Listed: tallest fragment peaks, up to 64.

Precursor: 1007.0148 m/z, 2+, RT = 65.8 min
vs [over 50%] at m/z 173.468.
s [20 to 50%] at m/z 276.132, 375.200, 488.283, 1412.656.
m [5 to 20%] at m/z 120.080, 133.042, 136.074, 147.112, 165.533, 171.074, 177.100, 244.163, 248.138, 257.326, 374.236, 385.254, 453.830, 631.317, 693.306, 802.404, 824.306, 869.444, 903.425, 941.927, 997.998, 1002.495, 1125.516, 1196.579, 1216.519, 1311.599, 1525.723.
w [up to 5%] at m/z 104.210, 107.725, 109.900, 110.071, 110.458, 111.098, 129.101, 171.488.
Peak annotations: 147.11 = y1 +K | 374.24 = y4 +GGI | 631.32 = y6 +PC(+57.02) | 903.43 = y9 +TGN | 1002.50 = y10 +V | 1196.58 = y12 +GH | 1311.60 = y13 +D | 1412.66 = y14 +T | 1525.72 = y15 +I | 869.44 = y17^2+ +VI | 276.13 = b2 +(+57.02)-FA | 375.20 = b3 +V | 488.28 = b4 +I | 129.10 = y1-H2O | 177.10 = a1 | 248.14 = a2 | 998.00 = p-H2O^2+ | 110.07 = immonium H | 120.08 = immonium F | 133.04 = immonium C(cam)
Peptide matches:
  (+57.02)-FAVIITDGHVTGNPC(+57.02)GGIK: 75%
Measured neutral mass: 2012.015 Da

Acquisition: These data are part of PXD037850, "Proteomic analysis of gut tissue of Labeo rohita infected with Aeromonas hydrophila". Sample from Labeo rohita. Conditions of this sample: material: intestine tissue; treatment: vehicle (PBS injection); time: 48 hours post infection. The digest was prepared with trypsin. The spectra come from Orbitrap Fusion, and fragmentation was by HCD.